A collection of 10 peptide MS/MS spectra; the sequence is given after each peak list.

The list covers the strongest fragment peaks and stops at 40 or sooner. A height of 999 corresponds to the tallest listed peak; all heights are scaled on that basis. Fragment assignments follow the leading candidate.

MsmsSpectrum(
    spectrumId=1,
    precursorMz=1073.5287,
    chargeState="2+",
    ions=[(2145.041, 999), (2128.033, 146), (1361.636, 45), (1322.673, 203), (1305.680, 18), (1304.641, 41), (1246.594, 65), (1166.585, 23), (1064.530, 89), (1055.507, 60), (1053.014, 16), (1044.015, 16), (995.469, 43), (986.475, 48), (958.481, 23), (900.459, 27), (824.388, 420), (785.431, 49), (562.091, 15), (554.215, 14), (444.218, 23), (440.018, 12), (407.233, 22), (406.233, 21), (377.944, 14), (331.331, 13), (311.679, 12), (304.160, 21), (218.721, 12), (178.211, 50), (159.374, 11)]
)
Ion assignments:
- y2 +ER, 304.16
- y6, 785.43
- y7 +D, 900.46
- y11, 1322.67
- b4, 444.22
- b8, 824.39
- b12, 1246.59
- b13 +D, 1361.64
- b18^2, 986.48
- y11-H2O, 1304.64
- prec-H2O^2, 1064.53
Putative peptide: SAERPPADPLPDDLPRDER (highly likely, 90%)
Elemental formula: C90H144N28O33 | Backbone bonds with an ion: 6 of 18 | Precursor neutral mass: 2145.043 Da

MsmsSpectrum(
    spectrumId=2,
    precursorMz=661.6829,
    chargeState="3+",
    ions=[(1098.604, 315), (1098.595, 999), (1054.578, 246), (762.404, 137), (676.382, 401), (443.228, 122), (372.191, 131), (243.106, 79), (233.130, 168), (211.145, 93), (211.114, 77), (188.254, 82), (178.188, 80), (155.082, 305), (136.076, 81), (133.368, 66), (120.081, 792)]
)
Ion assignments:
- y5, 676.38
- y9, 1098.60
- b3 +[Gln->pyro-Glu]-QLF, 372.19
- b4 +A, 443.23
- y13-NH3^2, 762.40
- int(PI), 211.15
- imm F, 120.08
Putative peptide: [Gln->pyro-Glu]-QLFAQVTNPPIDPFREK (highly likely, 90%)
Elemental formula: C92H139N23O26 | Backbone bonds with an ion: 4 of 16 | Precursor neutral mass: 1982.027 Da

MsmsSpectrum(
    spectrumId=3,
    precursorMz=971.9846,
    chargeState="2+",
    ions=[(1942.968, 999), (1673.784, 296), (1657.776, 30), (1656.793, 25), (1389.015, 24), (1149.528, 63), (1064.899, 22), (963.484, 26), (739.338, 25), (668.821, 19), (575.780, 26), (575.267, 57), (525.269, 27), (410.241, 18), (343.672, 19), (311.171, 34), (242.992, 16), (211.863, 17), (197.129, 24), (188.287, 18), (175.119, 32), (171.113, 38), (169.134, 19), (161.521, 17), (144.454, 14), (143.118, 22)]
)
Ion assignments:
- y1 +R, 175.12
- y9, 1149.53
- y9^2, 575.27
- y12^2 +NVD, 739.34
- y14 +PV, 1673.78
- b2 +AV, 171.11
- a2, 143.12
- prec, 1942.97
- int(PVN), 311.17
- int(VPVN), 410.24
- int(PVNVD), 525.27
Putative peptide: AVVPVNVDSTADEEWRR (highly likely, 90%)
Elemental formula: C83H131N25O29 | Backbone bonds with an ion: 5 of 16 | Precursor neutral mass: 1941.955 Da

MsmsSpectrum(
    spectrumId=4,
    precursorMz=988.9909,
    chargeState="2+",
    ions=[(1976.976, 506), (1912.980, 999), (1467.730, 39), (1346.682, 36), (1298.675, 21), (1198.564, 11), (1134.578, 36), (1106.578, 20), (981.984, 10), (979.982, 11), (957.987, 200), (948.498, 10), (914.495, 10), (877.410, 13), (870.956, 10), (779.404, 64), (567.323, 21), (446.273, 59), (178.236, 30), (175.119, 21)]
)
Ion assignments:
- y1 +R, 175.12
- y4 +VTA, 446.27
- y10, 1198.56
- b5, 567.32
- b7 +PD, 779.40
- b10 +VVE, 1106.58
- y10-CH4SO, 1134.58
- prec-H2O^2, 979.98
- prec, 1976.98
Putative peptide: [Gln->pyro-Glu]-QLVSRPDVVEM[Oxidation]YDVTAR (highly likely, 90%)
Elemental formula: C85H137N23O29S | Backbone bonds with an ion: 5 of 16 | Precursor neutral mass: 1975.967 Da

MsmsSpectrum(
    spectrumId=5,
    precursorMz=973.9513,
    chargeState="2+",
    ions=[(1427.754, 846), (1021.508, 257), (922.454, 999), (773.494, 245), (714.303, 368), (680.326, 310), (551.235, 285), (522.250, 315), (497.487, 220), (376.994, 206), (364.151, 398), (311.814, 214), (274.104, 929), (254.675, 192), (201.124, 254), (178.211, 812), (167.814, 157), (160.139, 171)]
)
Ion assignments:
- y5, 522.25
- y7 +GT, 680.33
- y9 +LE, 922.45
- y10 +V, 1021.51
- b3 +SAD, 274.10
Putative peptide: SADIYNDFVLEGTSSNSK (highly likely, 90%)
Elemental formula: C83H127N21O33 | Backbone bonds with an ion: 5 of 17 | Precursor neutral mass: 1945.888 Da

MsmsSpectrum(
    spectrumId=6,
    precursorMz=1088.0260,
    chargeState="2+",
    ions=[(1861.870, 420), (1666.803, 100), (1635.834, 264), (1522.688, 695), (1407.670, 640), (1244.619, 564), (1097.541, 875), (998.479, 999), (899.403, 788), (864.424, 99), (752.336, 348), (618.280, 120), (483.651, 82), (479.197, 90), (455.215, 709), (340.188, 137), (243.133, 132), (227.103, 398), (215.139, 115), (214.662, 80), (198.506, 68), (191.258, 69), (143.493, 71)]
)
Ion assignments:
- y4, 479.20
- y7 +SSV, 752.34
- y8 +F, 899.40
- y9 +V, 998.48
- y10 +V, 1097.54
- y11 +F, 1244.62
- y12 +Y, 1407.67
- y13 +D, 1522.69
- y16 +PEL, 1861.87
- b2 +EL, 243.13
- a2, 215.14
- int(PE), 227.10
- int(PEL), 340.19
- int(PELD), 455.22
- int(PELDY), 618.28
Putative peptide: ELAPELDYFVVFSSVSC[Carbamidomethyl]GR (almost certain, 99%)
Elemental formula: C98H147N23O31S | Backbone bonds with an ion: 10 of 18 | Precursor neutral mass: 2174.037 Da

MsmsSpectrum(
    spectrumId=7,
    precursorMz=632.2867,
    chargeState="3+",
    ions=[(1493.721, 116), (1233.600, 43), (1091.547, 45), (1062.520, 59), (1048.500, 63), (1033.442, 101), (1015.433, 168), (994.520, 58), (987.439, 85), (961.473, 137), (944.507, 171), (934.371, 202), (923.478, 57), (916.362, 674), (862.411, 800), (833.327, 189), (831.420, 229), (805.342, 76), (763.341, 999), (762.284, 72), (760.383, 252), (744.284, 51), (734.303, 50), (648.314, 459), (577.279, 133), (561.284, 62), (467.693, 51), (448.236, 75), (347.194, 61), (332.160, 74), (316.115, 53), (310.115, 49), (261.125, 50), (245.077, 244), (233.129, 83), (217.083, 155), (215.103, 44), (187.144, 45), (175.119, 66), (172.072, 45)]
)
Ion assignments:
- y1 +R, 175.12
- y3 +C[Carbamidomethyl]I, 448.24
- y4 +E, 577.28
- y5 +A, 648.31
- y6 +D, 763.34
- y7 +V, 862.41
- y8 +V, 961.47
- y9 +T, 1062.52
- b3 +GDH, 310.12
- b7, 762.28
- b8 +A, 833.33
- b9 +T, 934.37
- b9^2, 467.69
- b10 +V, 1033.44
- b7-H2O, 744.28
- b9-H2O, 916.36
- b10-H2O, 1015.43
- int(VD), 215.10
- int(DAE), 316.12
Putative peptide: GDHYGTMATVVDAEC[Carbamidomethyl]IR (almost certain, 99%)
Elemental formula: C78H123N23O28S2 | Backbone bonds with an ion: 10 of 16 | Precursor neutral mass: 1893.838 Da

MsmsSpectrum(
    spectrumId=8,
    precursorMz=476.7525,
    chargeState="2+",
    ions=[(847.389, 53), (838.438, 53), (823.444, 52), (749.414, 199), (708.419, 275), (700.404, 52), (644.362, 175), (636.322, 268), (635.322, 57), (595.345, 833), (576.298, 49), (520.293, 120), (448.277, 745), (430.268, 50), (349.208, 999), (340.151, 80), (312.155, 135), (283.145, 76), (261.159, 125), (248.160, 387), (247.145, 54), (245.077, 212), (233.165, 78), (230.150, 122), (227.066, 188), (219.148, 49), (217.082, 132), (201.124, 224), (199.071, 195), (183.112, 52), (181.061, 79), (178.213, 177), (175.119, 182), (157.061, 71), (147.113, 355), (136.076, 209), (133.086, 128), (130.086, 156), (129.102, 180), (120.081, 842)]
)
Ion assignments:
- y1 +K, 147.11
- y2 +T, 248.16
- y3 +T, 349.21
- y4 +V, 448.28
- y5 +F, 595.35
- b2 +ED, 245.08
- y1-H2O, 129.10
- y1-NH3, 130.09
- y2-H2O, 230.15
- y4-H2O, 430.27
- b2-H2O, 227.07
- b3-H2O, 340.15
- a2, 217.08
- int(VT-H2O), 183.11
- int(VT), 201.12
- int(FV-CO), 219.15
- int(LF-CO), 233.17
- int(FV), 247.15
- int(LF), 261.16
- imm F, 120.08
Putative peptide: EDLFVTTK (almost certain, 99%)
Elemental formula: C43H69N9O15 | Backbone bonds with an ion: 6 of 7 | Precursor neutral mass: 951.490 Da

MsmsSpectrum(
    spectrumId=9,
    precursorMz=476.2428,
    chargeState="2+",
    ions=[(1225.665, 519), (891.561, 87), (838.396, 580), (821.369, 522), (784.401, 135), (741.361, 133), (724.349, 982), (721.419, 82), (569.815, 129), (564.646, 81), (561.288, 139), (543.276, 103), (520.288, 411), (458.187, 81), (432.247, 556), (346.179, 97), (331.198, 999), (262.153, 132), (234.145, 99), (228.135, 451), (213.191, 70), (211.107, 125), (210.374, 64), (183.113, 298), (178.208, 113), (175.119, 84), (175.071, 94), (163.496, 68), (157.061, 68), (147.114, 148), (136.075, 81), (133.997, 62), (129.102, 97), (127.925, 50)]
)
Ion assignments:
- y1 +K, 147.11
- y2 +S, 234.15
- y3 +P, 331.20
- y4 +T, 432.25
- y5 +E, 561.29
- y6 +Y, 724.35
- y7 +N, 838.40
- b2 +LN, 228.14
- y1-H2O, 129.10
- y5-H2O, 543.28
- y7-NH3, 821.37
- b2-NH3, 211.11
- imm Y, 136.08
Putative peptide: LNYETPSK (almost certain, 99%)
Elemental formula: C42H66N10O15 | Backbone bonds with an ion: 7 of 7 | Precursor neutral mass: 950.471 Da

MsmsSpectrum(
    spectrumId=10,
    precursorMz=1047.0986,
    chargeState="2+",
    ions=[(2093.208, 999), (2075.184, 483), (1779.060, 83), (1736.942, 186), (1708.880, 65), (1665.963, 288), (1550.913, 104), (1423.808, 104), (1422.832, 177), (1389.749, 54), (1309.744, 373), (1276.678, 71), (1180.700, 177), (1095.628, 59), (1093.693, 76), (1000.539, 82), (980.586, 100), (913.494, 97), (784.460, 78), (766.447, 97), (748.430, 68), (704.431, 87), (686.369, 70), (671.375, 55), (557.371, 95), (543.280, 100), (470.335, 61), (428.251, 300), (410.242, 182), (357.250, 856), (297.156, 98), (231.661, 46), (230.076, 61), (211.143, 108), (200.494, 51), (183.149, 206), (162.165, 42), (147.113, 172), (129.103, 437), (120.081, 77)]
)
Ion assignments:
- y1 +K, 147.11
- y3 +PI, 357.25
- y4 +L, 470.34
- y5 +S, 557.37
- y6 +F, 704.43
- y8 +YL, 980.59
- y10 +SI, 1180.70
- y11 +E, 1309.74
- y12 +L, 1422.83
- y13 +K, 1550.91
- y14 +D, 1665.96
- b4, 428.25
- b5 +D, 543.28
- b6 +K, 671.38
- b7 +L, 784.46
- b8 +E, 913.49
- b9 +S, 1000.54
- b11 +IY, 1276.68
- b12 +L, 1389.75
- b15 +FSL, 1736.94
- y1-H2O, 129.10
- b3-H2O, 297.16
- b4-H2O, 410.24
- b7-H2O, 766.45
- prec, 2093.21
- int(LP-CO), 183.15
- int(LP), 211.14
- imm F, 120.08
Putative peptide: EGKIDKLESIYLFSLPIK (almost certain, 99%)
Elemental formula: C99H161N21O28 | Backbone bonds with an ion: 13 of 17 | Precursor neutral mass: 2092.183 Da

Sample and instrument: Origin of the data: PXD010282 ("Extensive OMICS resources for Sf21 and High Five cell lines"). The study covers Spodoptera frugiperda and Trichoplusia ni. Protein cleavage by trypsin. Fragments with a clear isotope pattern were recalculated as singly charged ions.